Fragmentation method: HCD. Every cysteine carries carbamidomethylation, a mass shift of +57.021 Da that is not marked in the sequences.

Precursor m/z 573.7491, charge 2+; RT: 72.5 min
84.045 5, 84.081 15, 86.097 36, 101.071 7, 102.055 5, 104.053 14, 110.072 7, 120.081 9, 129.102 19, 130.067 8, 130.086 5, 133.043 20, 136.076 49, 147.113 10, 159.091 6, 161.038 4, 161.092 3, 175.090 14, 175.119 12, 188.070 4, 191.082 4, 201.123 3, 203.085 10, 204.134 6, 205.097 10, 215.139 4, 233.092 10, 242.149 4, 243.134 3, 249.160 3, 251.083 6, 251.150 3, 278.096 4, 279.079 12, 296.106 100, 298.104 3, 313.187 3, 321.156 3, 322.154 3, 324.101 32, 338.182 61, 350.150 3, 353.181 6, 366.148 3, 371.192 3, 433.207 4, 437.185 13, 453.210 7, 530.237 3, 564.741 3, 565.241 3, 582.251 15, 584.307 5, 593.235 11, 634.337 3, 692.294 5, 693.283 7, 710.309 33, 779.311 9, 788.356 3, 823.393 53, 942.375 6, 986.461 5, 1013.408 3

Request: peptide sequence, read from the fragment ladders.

Precursor m/z 573.7491 at 2+ works out to 1145.484 Da neutral mass.

y series, read from the C-terminus, beginning at water plus a proton (19.018):
y1 175.119: +156.101 = R
y2 338.182: +163.063 = Y
y3 453.210: +115.028 = D
y4 582.251: +129.041 = E
y5 710.309: +128.058 = Q
y6 823.393: +113.084 = L/I
y7 986.461: +163.068 = Y
Final y -> MH+: 160.03 = C(+57.02)

We read the b series from the N-terminus, starting from a proton (1.007):
b2 324.101: +323.094 = a gap that could be C(+57.02) + Y
b3 437.185: +113.084 = L/I
b4 565.241: +128.056 = Q

The matched peptide is CYLQEDYR, calculated mass 1145.481 Da. The steps do not tell L from I, so the letters chosen there are not shown by the ladders.

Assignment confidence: 99%
Labelled peaks: Imm-E-H2O (84.045), Imm-L/I (86.097), Imm-Q (101.071), Imm-E (102.055), a_1+ (133.043), Imm-Y (136.076), y_1+ (175.119), internal LQ (242.149), a_2+ (296.106), y_2-NH3+ (321.156), b_2+ (324.101), y_2+ (338.182), internal LQE-H2O (353.181), internal LQE (371.192), b_3+ (437.185), y_3+ (453.210), precursor-H2O++ (564.741), b_4+ (565.241), y_4+ (582.251), y_5-H2O+ (692.294), y_5-NH3+ (693.283), y_5+ (710.309), y_6+ (823.393), y_7+ (986.461)